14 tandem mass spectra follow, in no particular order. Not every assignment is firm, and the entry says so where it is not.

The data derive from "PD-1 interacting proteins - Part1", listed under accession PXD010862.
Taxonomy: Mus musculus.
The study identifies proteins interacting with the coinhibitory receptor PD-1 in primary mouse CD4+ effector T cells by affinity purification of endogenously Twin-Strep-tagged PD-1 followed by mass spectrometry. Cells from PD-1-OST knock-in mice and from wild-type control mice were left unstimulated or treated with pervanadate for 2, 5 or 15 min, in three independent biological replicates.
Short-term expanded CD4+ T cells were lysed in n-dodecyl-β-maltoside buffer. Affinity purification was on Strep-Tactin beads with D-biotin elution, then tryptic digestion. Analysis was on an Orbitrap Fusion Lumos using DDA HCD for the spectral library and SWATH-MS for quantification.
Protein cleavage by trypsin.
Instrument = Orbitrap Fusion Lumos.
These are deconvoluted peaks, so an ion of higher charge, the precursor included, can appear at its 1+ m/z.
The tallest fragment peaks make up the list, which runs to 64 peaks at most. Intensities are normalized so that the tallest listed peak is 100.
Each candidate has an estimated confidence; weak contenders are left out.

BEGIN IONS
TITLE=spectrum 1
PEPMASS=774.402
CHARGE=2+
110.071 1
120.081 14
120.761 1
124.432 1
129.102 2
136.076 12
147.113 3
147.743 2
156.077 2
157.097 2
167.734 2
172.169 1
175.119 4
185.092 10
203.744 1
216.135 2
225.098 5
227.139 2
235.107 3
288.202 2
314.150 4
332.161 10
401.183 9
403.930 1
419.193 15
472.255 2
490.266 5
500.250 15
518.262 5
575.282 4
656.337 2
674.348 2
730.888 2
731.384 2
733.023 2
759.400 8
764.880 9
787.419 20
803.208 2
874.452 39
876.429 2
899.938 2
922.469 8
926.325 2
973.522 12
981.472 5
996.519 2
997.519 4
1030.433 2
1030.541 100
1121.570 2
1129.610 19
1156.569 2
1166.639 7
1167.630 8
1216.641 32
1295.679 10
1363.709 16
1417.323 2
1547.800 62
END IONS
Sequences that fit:
#1 SPFSVGVSPS(fo)LDLSK, 0.70
#2 SPFSVGVSPSLDLS(fo)K, 0.10
Species: Mus musculus
Peaks accounted for for the first candidate: immonium F (120.081), y1-H2O (129.102), y1 (147.113), a2 (157.097), b2 (185.092), y2-H2O (216.135), FS internal (235.107), b3-H2O (314.150), b3 (332.161), b4-H2O (401.183), b4 (419.193), a5 (490.266), b5-H2O (500.250), b5 (518.262), b6 (575.282), b7-H2O (656.337), b7 (674.348), y14 2+ (730.888), y14 2+ 13C (731.384), y7 (787.419), y8 (874.452), y9 (973.522), y10 (1030.541), y11 (1129.610), y12 (1216.641), y13 (1363.709), precursor (1547.800)

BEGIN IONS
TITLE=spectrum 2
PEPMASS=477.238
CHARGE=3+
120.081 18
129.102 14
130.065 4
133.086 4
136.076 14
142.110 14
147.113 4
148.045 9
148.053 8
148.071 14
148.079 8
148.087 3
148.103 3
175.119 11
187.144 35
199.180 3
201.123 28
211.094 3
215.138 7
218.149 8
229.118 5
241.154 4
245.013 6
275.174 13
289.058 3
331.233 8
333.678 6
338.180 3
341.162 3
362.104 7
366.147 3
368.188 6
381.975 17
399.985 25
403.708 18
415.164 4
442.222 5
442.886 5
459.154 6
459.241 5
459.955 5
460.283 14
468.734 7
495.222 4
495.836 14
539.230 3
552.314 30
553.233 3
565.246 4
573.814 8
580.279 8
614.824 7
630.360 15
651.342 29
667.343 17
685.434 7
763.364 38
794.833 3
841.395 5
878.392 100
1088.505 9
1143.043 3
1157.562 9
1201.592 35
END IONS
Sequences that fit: no reliable match

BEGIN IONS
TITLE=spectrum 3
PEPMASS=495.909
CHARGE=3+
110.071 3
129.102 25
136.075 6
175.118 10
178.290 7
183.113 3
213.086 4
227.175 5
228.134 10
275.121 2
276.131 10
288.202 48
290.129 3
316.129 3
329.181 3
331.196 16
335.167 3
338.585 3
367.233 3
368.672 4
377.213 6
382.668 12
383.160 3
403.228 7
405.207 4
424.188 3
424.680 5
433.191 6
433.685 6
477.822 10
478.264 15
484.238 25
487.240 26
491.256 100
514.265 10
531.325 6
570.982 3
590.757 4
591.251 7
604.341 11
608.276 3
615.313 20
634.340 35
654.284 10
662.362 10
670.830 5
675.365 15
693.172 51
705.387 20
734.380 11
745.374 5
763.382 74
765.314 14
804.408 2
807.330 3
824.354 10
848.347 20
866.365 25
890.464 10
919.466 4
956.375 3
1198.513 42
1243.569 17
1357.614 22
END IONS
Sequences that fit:
#1 KNH(cam)EEEMKDLR, 0.30
#2 KNHEEE(cam)MKDLR, 0.15
#3 KNHE(cam)EEMKDLR, 0.15
#4 KNHEE(cam)EMKDLR, 0.15
Peaks accounted for for the first candidate: immonium H (110.071), y1 (175.118), b4-NH3 2+ (275.121), y2 (288.202), y3 (403.228), y4 (531.325), b9-H2O 2+ (590.757), b9-NH3 2+ (591.251), y5 (662.362), b6-NH3 (807.330), b6 (824.354), b9 (1198.513), y9 (1243.569), y10 (1357.614)

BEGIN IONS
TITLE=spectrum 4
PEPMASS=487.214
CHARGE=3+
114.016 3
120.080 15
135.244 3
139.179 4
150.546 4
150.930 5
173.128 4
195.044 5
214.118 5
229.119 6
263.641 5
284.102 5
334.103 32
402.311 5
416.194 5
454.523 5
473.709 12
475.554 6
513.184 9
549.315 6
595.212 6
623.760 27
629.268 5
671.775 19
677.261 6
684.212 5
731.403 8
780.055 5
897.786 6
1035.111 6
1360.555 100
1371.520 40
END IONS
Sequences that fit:
#1 VNNADDFPNLFR and a calcium ion in place of two protons (+37.947 Da), position not fixed by the fragments, 0.40
Peaks accounted for: immonium F (120.080), b2 (214.118), y7 2+ (473.709), y4 (549.315), y10 2+ (623.760), y11-H2O 2+ (671.775), y11 (1360.555)

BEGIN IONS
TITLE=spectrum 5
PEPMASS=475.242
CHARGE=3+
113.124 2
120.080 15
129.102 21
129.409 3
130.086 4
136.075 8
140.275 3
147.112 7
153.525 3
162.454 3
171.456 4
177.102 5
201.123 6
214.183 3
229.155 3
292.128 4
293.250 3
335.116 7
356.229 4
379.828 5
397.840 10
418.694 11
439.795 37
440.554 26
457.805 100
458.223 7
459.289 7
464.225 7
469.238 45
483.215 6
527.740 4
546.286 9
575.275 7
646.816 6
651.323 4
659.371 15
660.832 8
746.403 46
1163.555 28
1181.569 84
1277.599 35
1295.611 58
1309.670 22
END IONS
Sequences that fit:
#1 NKLAELEEALQK with a calcium ion in place of two protons (+37.947 Da) (unlocalised), 0.90
Species: Homo sapiens
Peaks accounted for: y1-H2O (129.102), y1-NH3 (130.086), y1 (147.112), b3 (356.229), b7 2+ (418.694), y4 (459.289), precursor-H2O 3+ (469.238), b8 2+ (483.215), b10 2+ (575.275), y11-NH3 2+ (646.816), y10-H2O (1163.555), y10 (1181.569), b11 (1277.599), y11 (1309.670)

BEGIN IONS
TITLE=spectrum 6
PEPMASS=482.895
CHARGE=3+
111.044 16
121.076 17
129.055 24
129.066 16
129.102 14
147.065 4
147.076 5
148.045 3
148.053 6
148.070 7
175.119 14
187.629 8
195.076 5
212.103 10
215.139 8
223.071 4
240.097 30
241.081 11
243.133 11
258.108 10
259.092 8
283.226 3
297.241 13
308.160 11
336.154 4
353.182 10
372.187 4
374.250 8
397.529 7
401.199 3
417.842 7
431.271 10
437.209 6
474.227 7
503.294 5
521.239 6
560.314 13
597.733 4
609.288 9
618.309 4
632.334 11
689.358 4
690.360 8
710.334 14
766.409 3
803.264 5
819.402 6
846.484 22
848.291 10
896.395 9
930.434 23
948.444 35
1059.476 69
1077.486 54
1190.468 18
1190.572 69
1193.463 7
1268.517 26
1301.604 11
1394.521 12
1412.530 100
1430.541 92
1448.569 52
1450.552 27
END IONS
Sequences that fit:
#1 EQLEEEEE(cam)AKR, 0.35
#2 EQLEEE(cam)EEAKR, 0.15
#3 EQLEEEE(cam)EAKR, 0.10
#4 EQLEE(cam)EEEAKR, 0.10
Peaks accounted for for the first candidate: y1 (175.119), y3 2+ (187.629), b2-H2O (240.097), b2-NH3 (241.081), b2 (258.108), b3-H2O (353.182), y3 (374.250), y7 2+ (474.227), y4 (560.314), y5 (689.358)

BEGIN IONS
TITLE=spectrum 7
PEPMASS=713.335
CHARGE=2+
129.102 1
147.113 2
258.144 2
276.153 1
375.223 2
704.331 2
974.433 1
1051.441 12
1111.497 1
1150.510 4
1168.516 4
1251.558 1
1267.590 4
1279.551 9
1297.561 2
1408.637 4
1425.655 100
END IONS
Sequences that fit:
#1 SAVGHEYVADVEK plus a sodium ion in place of a proton (+21.982 Da), site not determined, 0.90
Species: Mus musculus
Peaks accounted for: y1-H2O (129.102), y1 (147.113), b3 (258.144), y2 (276.153), y3 (375.223), precursor-H2O 2+ (704.331), y8 (974.433), b10 (1051.441), y9 (1111.497), b11 (1150.510), y10 (1168.516), a12 (1251.558), y11 (1267.590), b12 (1279.551), precursor (1425.655)

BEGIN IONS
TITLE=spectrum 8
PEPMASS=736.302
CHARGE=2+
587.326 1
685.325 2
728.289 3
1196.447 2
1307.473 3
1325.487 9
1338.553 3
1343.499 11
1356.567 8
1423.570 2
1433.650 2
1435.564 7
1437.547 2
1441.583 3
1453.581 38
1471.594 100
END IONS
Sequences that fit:
#1 DLQGRDEQSEEK with a calcium ion in place of two protons (+37.947 Da) (unlocalised), 0.40
Peaks accounted for: b6 (685.325), b10 (1196.447), b11-H2O (1307.473), b11 (1325.487), y11-H2O (1338.553), y11 (1356.567), precursor (1471.594)

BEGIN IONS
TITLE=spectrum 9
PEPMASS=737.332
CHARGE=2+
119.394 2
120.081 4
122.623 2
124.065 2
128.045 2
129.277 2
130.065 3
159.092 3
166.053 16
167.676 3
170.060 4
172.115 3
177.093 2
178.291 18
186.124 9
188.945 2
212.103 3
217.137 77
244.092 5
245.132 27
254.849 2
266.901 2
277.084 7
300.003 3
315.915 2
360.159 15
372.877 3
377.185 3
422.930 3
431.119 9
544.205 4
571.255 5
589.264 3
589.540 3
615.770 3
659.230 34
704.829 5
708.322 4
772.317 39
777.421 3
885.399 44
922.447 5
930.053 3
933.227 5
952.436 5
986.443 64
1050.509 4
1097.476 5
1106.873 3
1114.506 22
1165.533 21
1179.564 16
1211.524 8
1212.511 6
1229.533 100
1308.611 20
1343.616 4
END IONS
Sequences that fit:
#1 MLDQTLLDLNEM(ox) + a sodium ion in place of a proton (+21.982 Da) (site open), 0.90
Peaks accounted for: y1 (166.053), a2 (217.137), DQ internal (244.092), b2 (245.132), b3 (360.159), y3 (431.119), y4 (544.205), b5-H2O (571.255), b5 (589.264), y5 (659.230), y6-CH4SO (708.322), y6 (772.317), y7 (885.399), y8-CH4SO (922.447), y8 (986.443), y9-CH4SO (1050.509), y9-NH3 (1097.476), y9 (1114.506), y10-CH4SO (1165.533), y10-H2O (1211.524), y10-NH3 (1212.511), y10 (1229.533), b11 (1308.611)

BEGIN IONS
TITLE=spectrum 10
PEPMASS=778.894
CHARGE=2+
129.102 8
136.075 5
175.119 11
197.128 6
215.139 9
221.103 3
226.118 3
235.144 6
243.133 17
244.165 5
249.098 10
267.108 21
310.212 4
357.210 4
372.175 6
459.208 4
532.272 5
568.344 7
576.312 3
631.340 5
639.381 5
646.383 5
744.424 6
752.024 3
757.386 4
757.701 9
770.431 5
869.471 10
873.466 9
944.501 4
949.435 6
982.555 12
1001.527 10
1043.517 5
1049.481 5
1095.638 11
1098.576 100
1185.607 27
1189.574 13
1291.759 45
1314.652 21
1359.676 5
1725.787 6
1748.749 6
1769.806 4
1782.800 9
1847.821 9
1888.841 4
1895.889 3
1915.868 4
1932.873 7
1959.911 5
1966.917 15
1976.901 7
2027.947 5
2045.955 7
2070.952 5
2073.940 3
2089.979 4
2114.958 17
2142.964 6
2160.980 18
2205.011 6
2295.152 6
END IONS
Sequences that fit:
#1 IEESPGAELVVT(fo)ER, 0.85
Cleavages seen: 10 of 13
Species: Mus musculus
Order not shown by the fragments: I1-E2, V11-E13
Peaks accounted for: y1 (175.119), a2 (215.139), PGA internal (226.118), b2 (243.133), b3 (372.175), b4 (459.208), y4 (532.272), y5 (631.340), y6 (744.424), y7 (873.466), y8 (944.501), y9 (1001.527), y10 (1098.576), y11 (1185.607), y12 (1314.652)

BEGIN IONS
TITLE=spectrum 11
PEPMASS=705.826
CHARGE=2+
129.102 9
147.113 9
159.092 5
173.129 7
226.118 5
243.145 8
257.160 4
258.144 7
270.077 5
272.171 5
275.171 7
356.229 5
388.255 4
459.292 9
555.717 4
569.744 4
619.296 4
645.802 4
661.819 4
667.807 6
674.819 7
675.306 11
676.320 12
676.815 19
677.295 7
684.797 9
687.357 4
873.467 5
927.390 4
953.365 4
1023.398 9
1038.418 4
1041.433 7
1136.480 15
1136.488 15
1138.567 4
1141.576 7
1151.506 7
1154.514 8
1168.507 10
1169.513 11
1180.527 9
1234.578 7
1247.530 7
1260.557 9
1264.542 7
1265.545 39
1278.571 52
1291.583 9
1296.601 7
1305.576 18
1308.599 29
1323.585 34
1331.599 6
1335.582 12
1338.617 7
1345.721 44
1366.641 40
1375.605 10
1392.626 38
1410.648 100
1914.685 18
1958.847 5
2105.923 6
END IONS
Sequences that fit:
#1 NKLEGLEDALQK and an iron(III) ion in place of three protons (+52.911 Da), position not fixed by the fragments, 0.90
Peaks accounted for: y1-H2O (129.102), y1 (147.113), b2-NH3 (226.118), b2 (243.145), y2-H2O (257.160), y2-NH3 (258.144), y2 (275.171), b3 (356.229), y3 (388.255), y4 (459.292), y8 (873.467), b9 (1023.398), b10 (1136.480), y10 (1168.507), y10 13C (1169.513), b11 (1264.542), y11 (1296.601), precursor (1410.648)

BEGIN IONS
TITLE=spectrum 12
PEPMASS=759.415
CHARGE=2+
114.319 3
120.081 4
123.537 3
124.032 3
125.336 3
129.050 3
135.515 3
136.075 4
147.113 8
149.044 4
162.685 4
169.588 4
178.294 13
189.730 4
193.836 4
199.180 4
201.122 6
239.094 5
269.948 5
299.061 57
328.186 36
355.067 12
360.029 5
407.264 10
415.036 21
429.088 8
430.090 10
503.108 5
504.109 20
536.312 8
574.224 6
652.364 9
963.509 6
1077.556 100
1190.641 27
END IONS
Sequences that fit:
#1 VDLLNQE(cam)IEFLK, 0.65
Peaks accounted for: immonium F (120.081), y1 (147.113), b3 (328.186), y3 (407.264), y4 (536.312), y10 2+ (652.364), y7 (963.509), y8 (1077.556), y9 (1190.641)

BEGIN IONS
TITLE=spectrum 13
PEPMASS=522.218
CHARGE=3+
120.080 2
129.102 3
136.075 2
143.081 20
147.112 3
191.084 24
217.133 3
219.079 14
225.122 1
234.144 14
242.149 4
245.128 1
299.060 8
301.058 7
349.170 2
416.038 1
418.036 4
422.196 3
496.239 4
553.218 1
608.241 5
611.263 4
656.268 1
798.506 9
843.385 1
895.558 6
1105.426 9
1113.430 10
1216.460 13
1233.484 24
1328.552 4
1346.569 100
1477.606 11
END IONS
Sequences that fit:
#1 SMIQEVDEDFDSK plus a sodium ion in place of a proton (+21.982 Da), site not determined, 0.90
Species: Mus musculus
Peaks accounted for: immonium F (120.080), y1-H2O (129.102), y1 (147.112), a2 (191.084), b2 (219.079), y2 (234.144), IQ internal (242.149), y3 (349.170), y4 (496.239), y9 2+ (553.218), y10-H2O 2+ (608.241), y5 (611.263), y9 (1105.426), y10 (1233.484), y11-H2O (1328.552), y11 (1346.569), y12 (1477.606)

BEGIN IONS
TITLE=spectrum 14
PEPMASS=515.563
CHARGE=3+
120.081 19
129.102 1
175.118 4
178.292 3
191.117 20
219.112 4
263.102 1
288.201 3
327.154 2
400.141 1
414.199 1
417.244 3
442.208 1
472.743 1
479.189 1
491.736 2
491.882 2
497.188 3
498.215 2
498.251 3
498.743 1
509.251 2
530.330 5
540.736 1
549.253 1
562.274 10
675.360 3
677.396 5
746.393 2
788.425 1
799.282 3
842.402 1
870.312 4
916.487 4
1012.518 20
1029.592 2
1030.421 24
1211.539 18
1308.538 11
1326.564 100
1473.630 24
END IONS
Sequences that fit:
#1 AFDNDVDALC(cam)NLR plus a sodium ion in place of a proton (+21.982 Da), site not determined, 0.90
Species: Mus musculus
Peaks accounted for: immonium F (120.081), y1 (175.118), a2 (191.117), b2 (219.112), FD internal (263.102), y2 (288.201), y7 2+ (442.208), y8 2+ (491.736), y12 3+ (491.882), y9-NH3 2+ (540.736), y9 2+ (549.253), y4 (562.274), y5 (675.360), y6 (746.393), b7 (799.282), b8 (870.312), y10 (1211.539), y11 (1326.564), y12 (1473.630)